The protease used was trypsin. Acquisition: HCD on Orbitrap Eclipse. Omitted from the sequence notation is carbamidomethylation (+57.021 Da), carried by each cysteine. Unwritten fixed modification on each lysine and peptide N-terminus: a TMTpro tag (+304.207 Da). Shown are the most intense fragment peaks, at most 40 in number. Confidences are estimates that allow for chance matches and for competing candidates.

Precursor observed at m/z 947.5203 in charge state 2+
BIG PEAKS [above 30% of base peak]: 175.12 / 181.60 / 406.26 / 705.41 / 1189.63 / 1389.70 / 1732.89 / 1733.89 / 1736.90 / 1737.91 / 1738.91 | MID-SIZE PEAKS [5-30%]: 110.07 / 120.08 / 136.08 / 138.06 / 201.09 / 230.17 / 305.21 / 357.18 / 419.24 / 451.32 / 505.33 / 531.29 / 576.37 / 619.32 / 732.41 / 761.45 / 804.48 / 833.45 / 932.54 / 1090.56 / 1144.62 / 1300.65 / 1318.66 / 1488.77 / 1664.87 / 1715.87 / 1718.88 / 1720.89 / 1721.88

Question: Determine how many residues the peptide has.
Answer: Peptide length = 14 residues.

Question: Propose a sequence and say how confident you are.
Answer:
* TVAEVQETLAEMIR: confident

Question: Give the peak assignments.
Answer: 1189.63: y10, 705.41: b4, 1389.70: y12, 406.26: b1, 175.12: y1, 419.24: y3, 1488.77: y13, 305.21: tag ion, 576.37: b3, 804.48: b5, 833.45: y7, 1318.66: y11, 505.33: b2, 932.54: b6, 1090.56: y9, 201.09: AE internal, 619.32: y5, 732.41: y6, 1300.65: y11-18, 357.18: EVQ internal, 1144.62: b8-18

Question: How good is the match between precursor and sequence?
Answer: Theoretical m/z = 947.5174, thus error = +3.1 ppm.